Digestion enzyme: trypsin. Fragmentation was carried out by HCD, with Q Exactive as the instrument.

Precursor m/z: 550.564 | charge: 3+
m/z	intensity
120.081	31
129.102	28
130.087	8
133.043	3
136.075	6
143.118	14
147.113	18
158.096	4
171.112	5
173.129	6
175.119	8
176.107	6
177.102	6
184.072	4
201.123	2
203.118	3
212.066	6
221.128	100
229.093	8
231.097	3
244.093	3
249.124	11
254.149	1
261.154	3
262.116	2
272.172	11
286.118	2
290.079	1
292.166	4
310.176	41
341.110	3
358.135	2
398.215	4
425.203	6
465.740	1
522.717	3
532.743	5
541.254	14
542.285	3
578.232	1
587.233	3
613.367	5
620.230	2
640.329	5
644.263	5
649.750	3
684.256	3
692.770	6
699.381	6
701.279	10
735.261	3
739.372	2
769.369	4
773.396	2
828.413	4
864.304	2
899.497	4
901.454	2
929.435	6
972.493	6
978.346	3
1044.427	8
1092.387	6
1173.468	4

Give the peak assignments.
120.081 is imm F, 129.102 is y1-H2O, 130.087 is y1-NH3, 133.043 is imm C(cam), 136.075 is imm Y, 147.113 is y1, 221.128 is a2, 229.093 is internal NN, 244.093 is internal NE, 249.124 is b2, 262.116 is internal FN, 290.079 is internal C(+57.02)E, 292.166 is y2-H2O, 310.176 is y2, 358.135 is internal NNE, 425.203 is y3, 522.717 is y8(2+), 578.232 is y9-H2O(2+), 587.233 is y9(2+), 640.329 is y5, 644.263 is y10(2+), 692.770 is y11-NH3(2+), 701.279 is y11(2+), 769.369 is y6, 1044.427 is y8, 1173.468 is y9

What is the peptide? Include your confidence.
TFNNEDC(+57.02)ESKDYK
Match confidence: 0.99
Probably mixed in: KAQC(+57.02)PIVER (2+, m/z 550.80): 175.119 is y1, 613.367 is y5, 773.396 is y6, 901.454 is y7, 972.493 is y8